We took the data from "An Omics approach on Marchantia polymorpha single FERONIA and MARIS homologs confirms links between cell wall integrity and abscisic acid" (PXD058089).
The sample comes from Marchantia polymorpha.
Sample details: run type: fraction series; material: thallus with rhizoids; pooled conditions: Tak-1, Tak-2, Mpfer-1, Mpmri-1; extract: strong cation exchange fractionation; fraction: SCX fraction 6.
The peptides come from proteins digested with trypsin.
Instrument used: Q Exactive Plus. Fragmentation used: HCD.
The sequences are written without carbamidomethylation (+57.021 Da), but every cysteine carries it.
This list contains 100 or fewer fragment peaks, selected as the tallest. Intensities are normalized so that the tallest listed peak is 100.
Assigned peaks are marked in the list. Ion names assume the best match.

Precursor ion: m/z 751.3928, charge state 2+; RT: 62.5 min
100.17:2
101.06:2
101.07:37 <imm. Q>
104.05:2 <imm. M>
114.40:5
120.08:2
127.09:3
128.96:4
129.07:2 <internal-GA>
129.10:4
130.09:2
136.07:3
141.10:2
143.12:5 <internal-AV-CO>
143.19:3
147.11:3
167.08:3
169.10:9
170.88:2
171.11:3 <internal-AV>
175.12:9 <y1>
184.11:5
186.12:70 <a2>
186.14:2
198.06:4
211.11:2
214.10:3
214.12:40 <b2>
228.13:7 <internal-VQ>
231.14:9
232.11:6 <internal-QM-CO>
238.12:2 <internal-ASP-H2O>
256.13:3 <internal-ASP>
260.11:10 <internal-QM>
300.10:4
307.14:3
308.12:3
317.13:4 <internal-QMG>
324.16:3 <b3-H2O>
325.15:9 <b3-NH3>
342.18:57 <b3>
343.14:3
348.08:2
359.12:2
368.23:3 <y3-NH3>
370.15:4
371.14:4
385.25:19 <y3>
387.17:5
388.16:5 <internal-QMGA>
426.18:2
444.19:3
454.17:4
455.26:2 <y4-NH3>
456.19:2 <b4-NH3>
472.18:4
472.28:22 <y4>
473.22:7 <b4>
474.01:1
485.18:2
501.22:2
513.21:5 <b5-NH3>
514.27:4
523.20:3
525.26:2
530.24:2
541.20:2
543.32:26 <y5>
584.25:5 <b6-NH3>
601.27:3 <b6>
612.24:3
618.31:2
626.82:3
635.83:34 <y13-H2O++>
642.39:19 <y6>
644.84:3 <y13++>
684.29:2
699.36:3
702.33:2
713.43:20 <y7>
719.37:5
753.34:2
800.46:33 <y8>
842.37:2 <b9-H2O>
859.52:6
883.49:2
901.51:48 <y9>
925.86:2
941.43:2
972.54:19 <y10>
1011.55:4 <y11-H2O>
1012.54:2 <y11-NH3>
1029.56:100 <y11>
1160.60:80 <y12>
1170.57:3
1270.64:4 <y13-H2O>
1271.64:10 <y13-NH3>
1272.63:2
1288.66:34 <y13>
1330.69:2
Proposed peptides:
1. NVQMGATSAVASPLR, 0.99
Formula: C62H108N20O21S; Calculated monoisotopic mass: 1500.7719 Da; Mass error: -0.5 ppm; Explained intensity: 82%; Cleavages seen: 12 of 14; Observed mass: 1500.771 Da; Specificity: one end was not made by the enzyme; Stretches of unproven order: N1-V2, P13-L14